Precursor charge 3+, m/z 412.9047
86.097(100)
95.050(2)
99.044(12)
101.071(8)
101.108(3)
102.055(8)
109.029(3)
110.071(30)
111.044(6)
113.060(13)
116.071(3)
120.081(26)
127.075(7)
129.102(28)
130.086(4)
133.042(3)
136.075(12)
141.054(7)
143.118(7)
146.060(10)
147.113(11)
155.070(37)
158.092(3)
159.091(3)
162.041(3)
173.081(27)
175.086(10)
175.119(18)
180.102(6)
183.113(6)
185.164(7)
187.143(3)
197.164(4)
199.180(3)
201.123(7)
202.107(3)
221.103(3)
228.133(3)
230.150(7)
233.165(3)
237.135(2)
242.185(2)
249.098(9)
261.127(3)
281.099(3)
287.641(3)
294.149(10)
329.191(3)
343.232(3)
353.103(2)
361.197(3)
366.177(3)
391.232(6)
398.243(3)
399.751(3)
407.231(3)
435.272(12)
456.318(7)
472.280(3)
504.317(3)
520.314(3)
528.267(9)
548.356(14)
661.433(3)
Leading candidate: KLSSW[+15.9949]VLLM[+15.9949]K [less likely, 35%]; other [more likely than not, 65%]
Peaks accounted for:
immonium L/I	86.097
y1-H2O	129.102
y1	147.113
y2	294.149
y2-CH4SO	230.150
y4-CH4SO	456.318
y1-NH3	130.086
y3	407.231
y4	520.314
y3-CH4SO	343.232
immonium W	159.091
b8^2	472.280
b4-H2O	398.243
a1	101.108
b2	242.185

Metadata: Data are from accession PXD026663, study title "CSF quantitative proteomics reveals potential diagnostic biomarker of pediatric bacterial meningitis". The sample was taken from Homo sapiens. Cleaved with trypsin. These spectra were measured on Q Exactive. The peak lists were processed by MaxQuant, which moves fragments of known charge to their 1+ m/z.